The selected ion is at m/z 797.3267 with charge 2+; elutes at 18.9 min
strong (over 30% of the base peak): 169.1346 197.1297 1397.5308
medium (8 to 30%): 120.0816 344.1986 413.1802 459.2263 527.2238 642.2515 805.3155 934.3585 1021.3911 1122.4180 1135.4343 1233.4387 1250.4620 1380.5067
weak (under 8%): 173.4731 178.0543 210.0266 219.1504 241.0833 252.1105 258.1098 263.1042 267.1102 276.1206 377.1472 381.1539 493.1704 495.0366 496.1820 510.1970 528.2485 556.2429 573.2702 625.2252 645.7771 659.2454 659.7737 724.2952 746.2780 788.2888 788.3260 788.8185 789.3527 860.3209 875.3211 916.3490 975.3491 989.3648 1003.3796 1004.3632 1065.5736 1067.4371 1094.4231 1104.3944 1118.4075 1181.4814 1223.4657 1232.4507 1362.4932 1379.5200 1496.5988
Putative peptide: PVFDNSEYDNHEQ (0.99)
Calculated mass: 1592.6379 Da
Error: +0.6 ppm
Intensity explained: 87%
Bond coverage: 12 of 12
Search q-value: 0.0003
From protein: Leucine dehydrogenase (leuDH, Q1PXL6)
Location: 2-14
Specificity: one end was not made by the enzyme
Interpreted peaks: y2 +EQ at 276.12, y3 +H at 413.18, y4 +N at 527.22, y5 +D at 642.25, y6 +Y at 805.32, y7 +E at 934.36, y8 +S at 1021.39, y9 +N at 1135.43, y10 +D at 1250.46, y11 +F at 1397.53, y12 +V at 1496.60, b2 +PV at 197.13, b3 +F at 344.20, b4 +D at 459.23, b5 +N at 573.27, b7 +SE at 789.35, b9 +YD at 1067.44, b10 +N at 1181.48, b11++ +H at 659.77, b12++ +E at 724.30, y2-H2O at 258.11, y4-NH3 at 510.20, y5-NH3 at 625.23, y6-NH3 at 788.29, y7-H2O at 916.35, y8-H2O at 1003.38, y8-NH3 at 1004.36, y9-NH3 at 1118.41, y10-H2O at 1232.45, y10-NH3 at 1233.44, y11-H2O at 1379.52, y11-NH3 at 1380.51, b5-NH3 at 556.24, a2 at 169.13, precursor-H2O++ at 788.33, precursor-NH3++ at 788.82, int(NH) at 252.11, int(FD) at 263.10, int(HE) at 267.11, int(FDN) at 377.15, int(NHE) at 381.15, int(DNHE) at 496.18, immonium F at 120.08

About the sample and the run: Taxon: Candidatus Kuenenia stuttgartensis. French press lysis, SEC (Superdex 200, 100 mM ammonium bicarbonate), GAPDH internal standard, DTT/IAA, trypsin digestion, C18 desalting, nano-LC-MS/MS on Orbitrap Fusion, 60 min gradient. Sample details: run type: fraction series; strain: CSTR1; material: cell extract; extract: size exclusion fraction F17 (0.5 mL); fraction: F17. The sample was digested using trypsin. Acquired on Orbitrap Fusion with HCD.